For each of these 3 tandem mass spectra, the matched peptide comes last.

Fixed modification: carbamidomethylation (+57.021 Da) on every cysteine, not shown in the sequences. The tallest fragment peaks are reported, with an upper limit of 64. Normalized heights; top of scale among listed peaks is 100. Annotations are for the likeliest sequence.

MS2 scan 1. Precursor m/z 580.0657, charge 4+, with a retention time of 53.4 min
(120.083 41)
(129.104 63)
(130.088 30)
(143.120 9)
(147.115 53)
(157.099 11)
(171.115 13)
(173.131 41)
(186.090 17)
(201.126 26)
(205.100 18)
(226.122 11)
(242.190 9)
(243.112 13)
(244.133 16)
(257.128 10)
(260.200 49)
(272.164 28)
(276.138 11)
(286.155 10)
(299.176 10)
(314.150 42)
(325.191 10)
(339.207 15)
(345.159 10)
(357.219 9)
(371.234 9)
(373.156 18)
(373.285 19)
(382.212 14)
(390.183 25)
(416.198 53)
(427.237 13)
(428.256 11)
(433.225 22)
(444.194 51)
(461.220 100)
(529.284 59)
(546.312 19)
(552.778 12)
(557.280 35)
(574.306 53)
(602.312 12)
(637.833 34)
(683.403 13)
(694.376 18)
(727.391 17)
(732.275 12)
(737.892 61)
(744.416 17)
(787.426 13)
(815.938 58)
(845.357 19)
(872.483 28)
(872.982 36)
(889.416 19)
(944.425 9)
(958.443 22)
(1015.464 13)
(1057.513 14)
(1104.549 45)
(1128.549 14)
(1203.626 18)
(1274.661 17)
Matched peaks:
y10	1104.55
y10++	552.78
y11	1203.63
y11++	602.31
y12	1274.66
y12++	637.83
y13++	694.38
y14++	737.89
y15++	787.43
y16++	815.94
y17++	872.48
b2	205.10
b3	276.14
b4	390.18
b5	461.22
b6	574.31
b8	744.42
b4-NH3	373.16
b5-NH3	444.19
b6-NH3	557.28
b8-NH3	727.39
a5	433.23
GV-CO internal	129.10
LG-CO internal	143.12
GV internal	157.10
LG internal	171.12
SL-CO internal	173.13
AN internal	186.09
SL internal	201.13
GVS-H2O internal	226.12
GAN internal	243.11
GVS internal	244.13
ANA internal	257.13
SLA internal	272.16
ER internal	286.16
GANA internal	314.15
LGVS internal	357.22
VSLA internal	371.23
immonium F	120.08
y17++ isotope	872.98
Likeliest peptide: FGANAILGVSLAVCKAGAAEREL
Confidence: confident
Next best: none

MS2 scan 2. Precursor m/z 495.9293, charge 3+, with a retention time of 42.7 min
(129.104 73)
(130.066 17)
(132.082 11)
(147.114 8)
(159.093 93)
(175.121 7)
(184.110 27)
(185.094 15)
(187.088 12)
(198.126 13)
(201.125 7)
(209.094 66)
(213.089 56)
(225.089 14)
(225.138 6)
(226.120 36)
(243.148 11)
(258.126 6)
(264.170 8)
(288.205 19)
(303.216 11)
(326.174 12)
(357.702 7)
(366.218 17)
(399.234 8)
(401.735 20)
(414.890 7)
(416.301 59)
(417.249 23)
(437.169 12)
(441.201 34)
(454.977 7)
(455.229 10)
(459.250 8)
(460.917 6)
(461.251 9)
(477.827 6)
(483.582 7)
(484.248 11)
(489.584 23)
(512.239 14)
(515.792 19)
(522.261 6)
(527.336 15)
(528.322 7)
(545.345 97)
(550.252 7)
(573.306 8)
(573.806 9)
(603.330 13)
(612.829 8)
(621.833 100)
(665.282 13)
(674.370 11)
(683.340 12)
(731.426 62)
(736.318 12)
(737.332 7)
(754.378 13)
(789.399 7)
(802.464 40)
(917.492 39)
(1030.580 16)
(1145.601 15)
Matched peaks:
y1	147.11
y2	303.22
y3	416.30
y4	545.35
y5	731.43
y5++	366.22
y6	802.46
y6++	401.74
y7	917.49
y7++	459.25
y8	1030.58
y8++	515.79
y9	1145.60
y9++	573.31
y10++	621.83
y10+++	414.89
b2	243.15
b4	455.23
b6	683.34
b7	754.38
y1-H2O	129.10
y4-H2O	527.34
y4-NH3	528.32
y4-H2O++	264.17
y5-NH3++	357.70
y10-H2O++	612.83
b2-H2O	225.14
b2-NH3	226.12
PD-CO internal	185.09
PD internal	213.09
AW internal	258.13
PDI internal	326.17
PDID internal	441.20
PDIDA internal	512.24
immonium W	159.09
y9++ isotope	573.81
Likeliest peptide: NKPDIDAWELRK picked at isotope +1
Confidence: probable
Next best: none

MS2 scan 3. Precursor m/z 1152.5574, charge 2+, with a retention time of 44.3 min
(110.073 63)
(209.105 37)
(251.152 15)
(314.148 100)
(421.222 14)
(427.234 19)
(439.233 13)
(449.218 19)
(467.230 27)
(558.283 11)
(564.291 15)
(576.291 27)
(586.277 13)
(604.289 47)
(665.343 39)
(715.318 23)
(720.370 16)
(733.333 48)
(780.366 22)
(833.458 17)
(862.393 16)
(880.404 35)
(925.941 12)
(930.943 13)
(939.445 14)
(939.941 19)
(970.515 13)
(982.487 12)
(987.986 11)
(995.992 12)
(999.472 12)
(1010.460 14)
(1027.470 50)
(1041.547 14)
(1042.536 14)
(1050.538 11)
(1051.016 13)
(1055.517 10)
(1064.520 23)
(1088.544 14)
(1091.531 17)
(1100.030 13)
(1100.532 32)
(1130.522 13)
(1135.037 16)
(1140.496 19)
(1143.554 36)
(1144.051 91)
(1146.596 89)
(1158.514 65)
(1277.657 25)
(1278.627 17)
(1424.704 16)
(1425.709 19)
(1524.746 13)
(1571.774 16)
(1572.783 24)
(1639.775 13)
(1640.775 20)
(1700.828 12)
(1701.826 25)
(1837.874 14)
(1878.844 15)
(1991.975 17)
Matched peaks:
y3	314.15
y4	427.23
y5	564.29
y6	665.34
y7	780.37
y11	1146.60
y12	1277.66
y13	1424.70
y14	1571.77
y15	1700.83
y16	1837.87
y17++	987.99
b4	467.23
b5	604.29
b6	733.33
b7	880.40
b8	1027.47
b9	1158.51
b13	1524.75
b14	1639.78
b16++	939.45
b17++	995.99
b18++	1064.52
b19++	1100.03
b4-H2O	449.22
b5-H2O	586.28
b6-H2O	715.32
b7-H2O	862.39
b9-H2O	1140.50
b18-H2O++	1055.52
a4	439.23
a5	576.29
a8	999.47
a9	1130.52
precursor-H2O++	1143.55
precursor-NH3++	1144.05
HA internal	209.11
HI internal	251.15
immonium H	110.07
b16++ isotope	939.94
b19++ isotope	1100.53
y13 isotope	1425.71
y14 isotope	1572.78
b14 isotope	1640.78
Likeliest peptide: ELSHHEFFMPGLVDTHIHAS
Confidence: confident
Next best: none

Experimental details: The biological material was derived from Homo sapiens. The data were collected using HCD fragmentation.